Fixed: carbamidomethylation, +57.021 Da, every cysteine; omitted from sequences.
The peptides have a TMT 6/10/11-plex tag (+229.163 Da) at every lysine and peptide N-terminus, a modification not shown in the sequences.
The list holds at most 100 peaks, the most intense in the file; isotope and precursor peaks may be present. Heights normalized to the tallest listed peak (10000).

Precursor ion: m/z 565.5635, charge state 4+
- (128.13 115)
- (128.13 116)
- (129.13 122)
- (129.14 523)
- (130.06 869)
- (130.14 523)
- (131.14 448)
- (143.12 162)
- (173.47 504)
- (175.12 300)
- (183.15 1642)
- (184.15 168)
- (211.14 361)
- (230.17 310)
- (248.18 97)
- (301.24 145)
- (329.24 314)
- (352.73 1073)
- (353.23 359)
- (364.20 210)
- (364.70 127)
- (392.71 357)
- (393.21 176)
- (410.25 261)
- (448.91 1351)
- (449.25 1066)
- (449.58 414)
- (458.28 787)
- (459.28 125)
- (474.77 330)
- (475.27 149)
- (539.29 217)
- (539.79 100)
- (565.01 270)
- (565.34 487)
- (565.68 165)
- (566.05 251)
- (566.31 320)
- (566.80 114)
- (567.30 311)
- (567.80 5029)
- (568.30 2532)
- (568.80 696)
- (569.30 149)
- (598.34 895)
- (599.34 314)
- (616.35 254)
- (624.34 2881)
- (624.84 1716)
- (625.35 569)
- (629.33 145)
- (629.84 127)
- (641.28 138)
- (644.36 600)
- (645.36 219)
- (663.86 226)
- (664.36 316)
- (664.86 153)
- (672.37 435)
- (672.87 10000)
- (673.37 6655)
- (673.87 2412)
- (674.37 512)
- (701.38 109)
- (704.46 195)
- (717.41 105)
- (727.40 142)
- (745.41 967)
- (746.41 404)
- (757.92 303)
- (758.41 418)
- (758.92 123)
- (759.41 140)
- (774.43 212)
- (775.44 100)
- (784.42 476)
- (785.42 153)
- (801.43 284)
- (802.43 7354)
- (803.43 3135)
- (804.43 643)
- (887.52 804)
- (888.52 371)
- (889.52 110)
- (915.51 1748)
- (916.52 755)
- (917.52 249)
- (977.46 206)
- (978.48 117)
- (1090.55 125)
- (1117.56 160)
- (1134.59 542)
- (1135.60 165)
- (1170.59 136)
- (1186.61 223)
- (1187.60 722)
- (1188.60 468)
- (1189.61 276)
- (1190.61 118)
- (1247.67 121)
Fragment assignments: y1 +R 175.12; y4 +ATK 704.46; y4++ 352.73; y5++ +D 410.25; y6++ +E 474.77; y7++ +E 539.29; y8 +G 1134.59; y8++ 567.80; y9 +I 1247.67; y9++ 624.34; y10++ +P 672.87; y10+++ 448.91; y12++ +GI 757.92; b1 +V 329.24; b2 +E 458.28; b3 +W 644.36; b4 +T 745.41; b5 +G 802.43; b6 +I 915.51; y8-NH3 1117.56; y10-H2O++ 663.86; y10-NH3++ 664.36; b4-H2O 727.40; b5-H2O 784.42; a1 301.24; a4 717.41; a5 774.43; a6 887.52; int IP-CO 183.15; int IP 211.14; int PIGEED 641.28; cleaved tag 230.17; reporter ion 128.13; reporter ion 128.13; reporter ion 129.13; reporter ion 129.14; reporter ion 130.14; reporter ion 131.14; int IP-CO M+1 184.15; y4++ M+1 353.23; y10+++ M+1 449.25; y10+++ M+2 449.58; b2 M+1 459.28; y6++ M+1 475.27; y7++ M+1 539.79; y8++ M+1 568.30; y8++ M+2 568.80; y8++ M+3 569.30; y9++ M+1 624.84; y9++ M+2 625.35; b3 M+1 645.36; y10-NH3++ M+1 664.86; y10++ M+1 673.37; y10++ M+2 673.87; y10++ M+3 674.37; b4 M+1 746.41; a5 M+1 775.44; b5-H2O M+1 785.42; b5 M+1 803.43; b5 M+2 804.43; a6 M+1 888.52; a6 M+2 889.52; b6 M+1 916.52; b6 M+2 917.52; y8 M+1 1135.60
Suggested sequence: VEWTGIPIGEEDATKR [99%]
Modified residues: only the fixed ones; Formula: C95[13C]8H165N23[15N]2O31; Calculated mass: 2258.2312 Da; Error: -2.8 ppm; Share of listed intensity explained: 87%; Bond coverage: 13 of 15; Source protein: Putative chaperone binding protein (CTHT_0043630, G0S8W2); Location: 296-311; Neutral mass: 2258.225 Da

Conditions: The sample originates from Thermochaetoides thermophila. Sample conditions: strain: CGMCC 3.17990; material: mycelium; medium: CCM medium; time: 3 days growth; temperature: 30, 50 and 55 °C mixed in one TMT set; fraction: 15. Cleaved with trypsin. Acquisition details: instrument Q Exactive Plus, fragmentation HCD.